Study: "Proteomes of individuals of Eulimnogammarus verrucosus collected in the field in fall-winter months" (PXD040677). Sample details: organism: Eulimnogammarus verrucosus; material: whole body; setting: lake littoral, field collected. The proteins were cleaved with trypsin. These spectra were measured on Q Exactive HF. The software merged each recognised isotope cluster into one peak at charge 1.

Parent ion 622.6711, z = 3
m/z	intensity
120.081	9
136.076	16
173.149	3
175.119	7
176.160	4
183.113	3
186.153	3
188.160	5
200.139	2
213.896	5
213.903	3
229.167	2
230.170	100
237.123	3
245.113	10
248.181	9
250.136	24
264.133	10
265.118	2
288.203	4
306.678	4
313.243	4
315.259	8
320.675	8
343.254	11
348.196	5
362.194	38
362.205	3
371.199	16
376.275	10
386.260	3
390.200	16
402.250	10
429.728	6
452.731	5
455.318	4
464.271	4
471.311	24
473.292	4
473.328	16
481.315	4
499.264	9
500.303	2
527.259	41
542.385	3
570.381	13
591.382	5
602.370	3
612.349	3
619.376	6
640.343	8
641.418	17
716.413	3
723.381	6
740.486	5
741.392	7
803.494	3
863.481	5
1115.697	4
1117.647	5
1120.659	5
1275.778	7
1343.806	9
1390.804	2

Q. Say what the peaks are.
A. 230.17 -> intact tag, 527.26 -> b2, 362.19 -> b4-H2O^2+, 371.20 -> b4^2+, 390.20 -> b1, 136.08 -> immonium Y, 245.11 -> y2, 264.13 -> b2^2+, 499.26 -> a2, 120.08 -> immonium F, 320.68 -> b3^2+, 640.34 -> b3, 741.39 -> b4, 619.38 -> FNK(tmt) internal, 723.38 -> b4-H2O, 452.73 -> b5^2+, 863.48 -> y5, 716.41 -> y4, 612.35 -> a3, 362.21 -> a1, 602.37 -> y3

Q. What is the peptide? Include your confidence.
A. (tmt)-C(cam)HLTYVFNK(tmt)PE
Estimated probability: 99%

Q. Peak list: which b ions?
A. b1, b2, b3, b4 and b5.

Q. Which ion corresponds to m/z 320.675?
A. m/z 320.675 is labelled b3^2+, which refers to the first 3 residues (CHL), charge 2+.